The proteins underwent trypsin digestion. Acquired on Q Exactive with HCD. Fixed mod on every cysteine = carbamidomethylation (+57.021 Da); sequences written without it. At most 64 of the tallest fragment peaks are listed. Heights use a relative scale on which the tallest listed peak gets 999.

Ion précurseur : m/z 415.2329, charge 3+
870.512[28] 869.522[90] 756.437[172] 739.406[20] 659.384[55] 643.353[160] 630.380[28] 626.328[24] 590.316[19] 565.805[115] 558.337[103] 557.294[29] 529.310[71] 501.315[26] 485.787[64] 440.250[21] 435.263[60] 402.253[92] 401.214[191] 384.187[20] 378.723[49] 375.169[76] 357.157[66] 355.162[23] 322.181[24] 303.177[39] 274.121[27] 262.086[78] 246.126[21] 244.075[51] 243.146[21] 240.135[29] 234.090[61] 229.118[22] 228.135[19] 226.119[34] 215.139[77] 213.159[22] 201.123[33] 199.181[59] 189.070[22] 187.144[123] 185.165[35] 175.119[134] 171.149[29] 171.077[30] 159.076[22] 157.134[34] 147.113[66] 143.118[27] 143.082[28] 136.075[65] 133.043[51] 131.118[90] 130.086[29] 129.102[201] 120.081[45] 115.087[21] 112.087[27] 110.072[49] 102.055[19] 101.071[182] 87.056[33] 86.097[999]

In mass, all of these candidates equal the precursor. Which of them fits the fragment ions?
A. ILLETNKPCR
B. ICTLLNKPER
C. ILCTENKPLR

B = ICTLLNKPER. Count the b and y ions that match: 2 for A, 13 for B and 4 for C.

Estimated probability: 99%
Peak identities: y1 at 175.119 | y3 at 401.214 | y4 at 529.310 | y5 at 643.353 | y5²⁺ at 322.181 | y6 at 756.437 | y6²⁺ at 378.723 | y7 at 869.522 | y7²⁺ at 435.263 | y8²⁺ at 485.787 | y9²⁺ at 565.805 | b2 at 274.121 | b3 at 375.169 | y3-NH3 at 384.187 | y5-NH3 at 626.328 | y6-NH3 at 739.406 | y9-NH3²⁺ at 557.294 | b3-H2O at 357.157 | a2 at 246.126 | internal TL-CO at 187.144 | internal TL at 215.139 | internal LN at 228.135 | internal CT-CO at 234.090 | internal NK at 243.146 | internal CT-H2O at 244.075 | internal CT at 262.086 | imm L/I at 86.097 | imm N at 87.056 | imm E at 102.055 | imm R-NH3 at 112.087 | imm C(cam) at 133.043